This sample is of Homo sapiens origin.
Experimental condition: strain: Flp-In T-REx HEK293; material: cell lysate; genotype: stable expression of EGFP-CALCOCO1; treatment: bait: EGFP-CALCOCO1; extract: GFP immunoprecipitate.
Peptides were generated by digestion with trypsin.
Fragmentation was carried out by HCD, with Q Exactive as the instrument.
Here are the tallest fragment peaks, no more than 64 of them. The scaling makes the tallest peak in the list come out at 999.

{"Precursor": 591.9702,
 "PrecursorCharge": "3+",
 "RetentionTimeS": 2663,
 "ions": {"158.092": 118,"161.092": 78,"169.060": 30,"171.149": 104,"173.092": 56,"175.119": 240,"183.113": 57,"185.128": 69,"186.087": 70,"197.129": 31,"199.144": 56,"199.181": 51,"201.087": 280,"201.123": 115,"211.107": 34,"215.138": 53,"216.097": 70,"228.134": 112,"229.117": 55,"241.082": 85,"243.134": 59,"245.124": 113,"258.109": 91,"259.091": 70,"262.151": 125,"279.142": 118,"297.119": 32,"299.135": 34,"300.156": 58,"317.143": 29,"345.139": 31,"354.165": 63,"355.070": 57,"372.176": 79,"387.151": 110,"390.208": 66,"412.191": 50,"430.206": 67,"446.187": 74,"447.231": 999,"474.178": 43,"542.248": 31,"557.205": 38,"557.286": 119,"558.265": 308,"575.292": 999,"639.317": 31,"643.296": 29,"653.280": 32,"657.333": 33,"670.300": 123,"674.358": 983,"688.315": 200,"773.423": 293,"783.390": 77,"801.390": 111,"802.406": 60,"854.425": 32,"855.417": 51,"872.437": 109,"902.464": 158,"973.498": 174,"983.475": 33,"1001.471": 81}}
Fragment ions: 175.119 (y1 +R); 262.151 (y2 +S); 390.208 (y3 +Q); 447.231 (y4 +G); 575.292 (y5 +Q); 674.358 (y6 +V); 773.423 (y7 +V); 902.464 (y8 +E); 973.498 (y9 +A); 317.143 (b3 +TSQ); 446.187 (b4 +E); 688.315 (b6 +EL); 801.390 (b7 +L); 872.437 (b8 +A); 1001.471 (b9 +E); 158.092 (y1-NH3); 245.124 (y2-NH3); 430.206 (y4-NH3); 557.286 (y5-H2O); 558.265 (y5-NH3); 279.142 (y5-H2O++); 657.333 (y6-NH3); 299.135 (b3-H2O); 670.300 (b6-H2O); 783.390 (b7-H2O); 854.425 (b8-H2O); 855.417 (b8-NH3); 983.475 (b9-H2O); 161.092 (a2); 171.149 (int VV-CO); 173.092 (int AE-CO); 185.128 (int LA); 186.087 (int QG); 199.144 (int VV); 201.087 (int AE); 201.123 (int EV-CO); 211.107 (int EV-H2O); 215.138 (int EL-CO); 216.097 (int SQ); 228.134 (int VQ); 229.117 (int EV); 241.082 (int EE-H2O); 243.134 (int EL); 258.109 (int QE); 259.091 (int EE); 300.156 (int AEV); 345.139 (int SQE); 354.165 (int EEL-H2O); 372.176 (int EEL); 387.151 (int QEE); 474.178 (int SQEE)
Shortlist: {"TSQEELLAEVVQGQSR": "99%"}
Mods: none; Elemental formula: C73H124N22O29; Monoisotopic mass: 1772.8905 Da; Precursor mass error: -0.9 ppm; Explained intensity: 94%; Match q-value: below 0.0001; Protein's organism: Homo sapiens; Neutral mass: 1772.889 Da; Stretches of unproven order: T1-Q3, E5-L6